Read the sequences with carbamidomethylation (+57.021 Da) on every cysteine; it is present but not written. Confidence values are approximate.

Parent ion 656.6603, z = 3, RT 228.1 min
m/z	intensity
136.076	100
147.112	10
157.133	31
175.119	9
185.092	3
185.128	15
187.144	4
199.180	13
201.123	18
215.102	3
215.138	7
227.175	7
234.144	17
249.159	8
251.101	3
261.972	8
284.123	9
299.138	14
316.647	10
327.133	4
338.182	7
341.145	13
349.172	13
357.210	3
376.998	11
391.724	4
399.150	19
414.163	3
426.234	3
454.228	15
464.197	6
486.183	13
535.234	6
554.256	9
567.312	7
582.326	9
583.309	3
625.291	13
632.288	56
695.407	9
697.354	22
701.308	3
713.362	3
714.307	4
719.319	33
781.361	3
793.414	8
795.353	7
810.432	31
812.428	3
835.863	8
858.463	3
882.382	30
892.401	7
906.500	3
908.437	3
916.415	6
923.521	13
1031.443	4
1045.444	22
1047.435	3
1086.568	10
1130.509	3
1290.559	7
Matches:
- DLKPENLLYYSPADDSK (prob. 0.99)
Modified residues: none; Calculated mass: 1966.9524 Da; Mass error: +3.4 ppm; Share of listed intensity explained: 70%; Protein: Protein kinase domain-containing protein (TRIADDRAFT_49758, B3RID6); Neutral mass: 1966.959 Da; Residues whose order the peaks leave open: D1-K3, P4-E5
Fragment ions: imm. Y = 136.076 | y6 = 632.288 | y7 = 719.319 | b7 = 810.432 | y8 = 882.382 | y9 = 1045.444 | b6 = 697.354 | int. PADD = 399.150 | a2 = 201.123 | y2 = 234.144 | int. PENL = 454.228 | int. YY-28 = 299.138 | b8 = 923.521 | int. LL-28 = 199.180 | int. PEN = 341.145 | y3 = 349.172 | int. PADDS = 486.183 | y1 = 147.112 | y6^2+ = 316.647 | int. PAD = 284.123 | b7-17 = 793.414 | int. LL = 227.175 | int. PENLL = 567.312 | y4 = 464.197 | y5 = 535.234 | int. YY = 327.133 | int. YS = 251.101 | b3 = 357.210 | y7-18 = 701.308 | b8-17 = 906.500 | b5 = 583.309 | int. YYS = 414.163 | int. SP = 185.092

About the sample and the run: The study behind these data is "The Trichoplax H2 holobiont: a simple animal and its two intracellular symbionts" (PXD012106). The biological source of the sample is Trichoplax sp. H2. Experimental condition: material: whole animals. Digestion enzyme: trypsin. The peptide ions were fragmented by HCD; the mass spectrometer was Q Exactive.